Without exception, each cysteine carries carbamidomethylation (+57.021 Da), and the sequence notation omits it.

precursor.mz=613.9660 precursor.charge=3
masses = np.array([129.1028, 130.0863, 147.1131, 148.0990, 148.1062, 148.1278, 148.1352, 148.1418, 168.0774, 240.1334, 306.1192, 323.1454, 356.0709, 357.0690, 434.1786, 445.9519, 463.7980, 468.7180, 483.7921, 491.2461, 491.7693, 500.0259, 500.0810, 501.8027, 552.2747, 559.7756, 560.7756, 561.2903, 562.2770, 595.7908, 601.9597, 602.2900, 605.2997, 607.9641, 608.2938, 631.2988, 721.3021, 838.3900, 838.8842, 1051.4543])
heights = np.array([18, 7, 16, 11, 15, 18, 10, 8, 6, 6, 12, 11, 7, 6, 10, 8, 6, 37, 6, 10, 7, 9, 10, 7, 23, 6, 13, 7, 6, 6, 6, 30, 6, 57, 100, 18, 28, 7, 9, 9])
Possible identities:
- QGHQKPLDSKDDNTEK [good]
Modified residues: none
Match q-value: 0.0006
Species: Homo sapiens
Ions assigned: 129.10: y1-H2O | 130.09: y1-NH3 | 147.11: y1 | 168.08: b2-H2O | 306.12: b3-NH3 | 323.15: b3 | 434.18: b4-NH3 | 468.72: y8²⁺ | 491.25: y4 | 552.27: y14³⁺ | 561.29: b5-H2O | 562.28: b5-NH3 | 607.96: prec-H2O³⁺ | 608.29: prec-NH3³⁺ | 631.30: y11²⁺ | 721.30: y6 | 838.39: b15-H2O²⁺ | 838.88: b15-NH3²⁺ | 1051.45: y9

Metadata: The specimen is from Homo sapiens. The sample: run type: fraction series; material: purified dynactin complex from brain; treatment: BS3 crosslinking; dose: 1.5 mM BS3; time: 2 hours crosslinking at 4 °C; extract: strong cation exchange crosslink enrichment; fraction: SCX fractions 24-27. Digestion of the proteins employed trypsin. Recorded on Orbitrap Fusion Lumos.